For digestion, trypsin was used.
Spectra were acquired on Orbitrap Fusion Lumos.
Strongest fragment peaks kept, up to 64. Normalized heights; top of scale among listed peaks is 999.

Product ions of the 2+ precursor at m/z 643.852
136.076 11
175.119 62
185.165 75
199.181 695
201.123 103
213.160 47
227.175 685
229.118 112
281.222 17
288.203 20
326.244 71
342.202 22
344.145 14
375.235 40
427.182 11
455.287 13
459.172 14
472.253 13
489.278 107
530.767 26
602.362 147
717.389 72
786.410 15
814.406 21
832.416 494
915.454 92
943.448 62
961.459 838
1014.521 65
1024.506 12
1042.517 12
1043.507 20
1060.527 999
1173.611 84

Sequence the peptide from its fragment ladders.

The 2+ precursor ion, m/z 643.852, has neutral mass 1285.689 Da.

Series: y; read from: C-terminus; start: water plus a proton (19.018):
y1 175.119: +156.101 = R
y2 288.203: +113.084 = L/I
y3 375.235: +87.032 = S
y4 489.278: +114.043 = N
y5 602.362: +113.084 = L/I
y6 717.389: +115.027 = D
y7 832.416: +115.027 = a gap consistent with D
y8 961.459: +129.043 = E
y9 1060.527: +99.068 = V
y10 1173.611: +113.084 = L/I
From: last y ion; to: whole peptide (MH+); difference: 113.09 = L/I

b series, read from the N-terminus, beginning at a proton (1.007):
b2 227.175: +226.168 = a gap consistent with L/I + L/I
b3 326.244: +99.069 = V
b4 455.287: +129.043 = E

So far the sequence reads LLVE[gap 115.027]DLNSLR, with masses in place of the unread parts. Read L as L or I.

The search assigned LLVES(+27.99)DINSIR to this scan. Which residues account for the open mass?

Gap 115.027 -> S(+27.99) (115.027)
Peptide mass: 1285.688 Da (calculated).

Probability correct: 90%
Explained peaks:
* 175.12 = y1
* 185.17 = int LV-CO
* 199.18 = a2
* 201.12 = int SI
* 213.16 = int LV
* 227.18 = b2
* 229.12 = int VE
* 288.20 = y2
* 326.24 = b3
* 342.20 = int LVE
* 344.15 = int VES(+27.99)
* 375.24 = y3
* 455.29 = b4
* 459.17 = int VES(+27.99)D
* 472.25 = y4-NH3
* 489.28 = y4
* 530.77 = y9²⁺
* 602.36 = y5
* 717.39 = y6
* 814.41 = y7-H2O
* 832.42 = y7
* 943.45 = y8-H2O
* 961.46 = y8
* 1042.52 = y9-H2O
* 1043.51 = y9-NH3
* 1060.53 = y9
* 1173.61 = y10